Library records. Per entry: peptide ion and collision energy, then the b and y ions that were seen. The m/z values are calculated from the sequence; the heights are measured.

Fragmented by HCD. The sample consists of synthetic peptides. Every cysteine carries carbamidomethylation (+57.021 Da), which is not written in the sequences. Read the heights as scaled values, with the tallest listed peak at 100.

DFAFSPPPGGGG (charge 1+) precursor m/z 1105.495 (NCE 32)
247.104	1 [y4]
263.103	3 [b2]
334.140	4 [b3]
344.156	18 [y5]
441.209	65 [y6]
538.262	100 [y7]
625.294	4 [y8]
665.293	1 [b6]

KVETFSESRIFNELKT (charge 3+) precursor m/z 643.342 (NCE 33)
120.066	23 [y1]
228.171	31 [b2]
248.160	100 [y2]
357.213	15 [b3]
361.245	15 [y3]
662.848	8 [b11++]
719.870	23 [b12++]
784.391	62 [b13++]
840.933	23 [b14++]
850.928	15 [y14++]
900.462	8 [y15++]

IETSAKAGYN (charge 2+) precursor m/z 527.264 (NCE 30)
133.061	8 [y1]
243.134	80 [b2]
344.182	9 [b3]
552.278	11 [y5]
623.315	19 [y6]
710.347	27 [y7]
811.394	100 [y8]
940.437	22 [y9]

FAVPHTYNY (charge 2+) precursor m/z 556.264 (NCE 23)
182.081	23 [y1]
219.113	80 [b2]
296.124	11 [y2]
318.181	22 [b3]
447.211	9 [y7++]
465.727	13 [b8++]
552.293	3 [b5]
560.235	3 [y4]
653.341	3 [b6]
697.294	6 [y5]
794.347	100 [y6]
816.404	10 [b7]
893.415	53 [y7]
930.447	27 [b8]
964.452	16 [y8]

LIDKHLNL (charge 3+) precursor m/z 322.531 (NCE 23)
132.102	29 [y1]
227.175	17 [b2]
246.145	9 [y2]
304.182	8 [b5++]
312.695	9 [y5++]
360.724	10 [b6++]
370.208	39 [y6++]
417.745	35 [b7++]
426.751	100 [y7++]
496.288	7 [y4]
607.356	26 [b5]
624.383	15 [y5]
720.440	12 [b6]
739.410	42 [y6]

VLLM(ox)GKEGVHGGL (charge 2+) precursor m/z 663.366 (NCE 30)
132.102	25 [y1]
189.123	7 [y2]
213.160	70 [b2]
326.244	27 [b3]
383.204	36 [y4]
473.279	19 [b4]
500.748	26 [y10++]
539.294	15 [y6]
540.797	21 [b10++]
557.290	100 [y11++]
569.308	20 [b11++]
597.819	20 [b12++]
613.832	26 [y12++]
668.336	14 [y7]
853.453	63 [y9]
943.528	10 [b9]
1000.488	34 [y10]
1113.572	22 [y11]